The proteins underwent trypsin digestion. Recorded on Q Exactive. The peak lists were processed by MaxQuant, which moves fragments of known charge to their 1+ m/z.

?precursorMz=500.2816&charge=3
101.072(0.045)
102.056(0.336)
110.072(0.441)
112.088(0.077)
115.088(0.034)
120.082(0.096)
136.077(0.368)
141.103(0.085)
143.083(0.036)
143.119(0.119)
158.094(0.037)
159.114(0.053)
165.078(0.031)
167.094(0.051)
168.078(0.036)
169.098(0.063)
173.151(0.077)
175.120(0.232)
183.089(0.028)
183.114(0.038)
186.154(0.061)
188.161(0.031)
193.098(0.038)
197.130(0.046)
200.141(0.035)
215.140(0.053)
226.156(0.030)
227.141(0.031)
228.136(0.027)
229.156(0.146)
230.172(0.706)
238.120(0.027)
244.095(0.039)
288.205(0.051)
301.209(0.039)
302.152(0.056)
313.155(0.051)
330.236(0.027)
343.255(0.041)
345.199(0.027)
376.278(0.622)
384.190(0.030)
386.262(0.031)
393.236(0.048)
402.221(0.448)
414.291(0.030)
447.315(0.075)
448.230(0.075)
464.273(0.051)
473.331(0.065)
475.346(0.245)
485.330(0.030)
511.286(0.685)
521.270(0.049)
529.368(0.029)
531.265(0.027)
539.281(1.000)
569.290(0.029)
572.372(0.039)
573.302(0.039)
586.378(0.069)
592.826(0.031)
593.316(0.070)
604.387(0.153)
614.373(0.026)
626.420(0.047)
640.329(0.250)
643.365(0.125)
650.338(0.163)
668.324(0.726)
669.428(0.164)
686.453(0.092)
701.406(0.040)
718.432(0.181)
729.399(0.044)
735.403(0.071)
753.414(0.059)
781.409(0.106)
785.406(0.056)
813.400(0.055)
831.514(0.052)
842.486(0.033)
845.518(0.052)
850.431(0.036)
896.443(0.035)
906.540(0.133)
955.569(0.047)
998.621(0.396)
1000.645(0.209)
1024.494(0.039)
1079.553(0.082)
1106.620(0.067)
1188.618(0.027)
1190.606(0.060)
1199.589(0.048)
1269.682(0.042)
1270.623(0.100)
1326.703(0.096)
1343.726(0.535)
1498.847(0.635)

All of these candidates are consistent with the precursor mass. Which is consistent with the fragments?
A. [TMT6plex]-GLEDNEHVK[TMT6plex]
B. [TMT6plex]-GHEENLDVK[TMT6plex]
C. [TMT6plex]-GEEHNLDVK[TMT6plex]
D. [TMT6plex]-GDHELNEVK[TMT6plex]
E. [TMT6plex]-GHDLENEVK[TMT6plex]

D: [TMT6plex]-GDHELNEVK[TMT6plex]. Matched fragment ions of the b and y series: 3 for A, 3 for B, 3 for C, 11 for D and 8 for E.

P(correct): 0.99
Ion assignments: {"immonium E": 102.056, "immonium H": 110.072, "whole tag": 230.172, "y1": 376.278, "b2": 402.221, "b6++": 448.230, "y2": 475.346, "a3": 511.286, "b3-H2O": 521.270, "b3": 539.281, "y3-H2O": 586.378, "y3": 604.387, "a4": 640.329, "b4": 668.324, "y4-NH3": 701.406, "y4": 718.432, "a5": 753.414, "b5": 781.409, "y5": 831.514, "b7": 1024.494}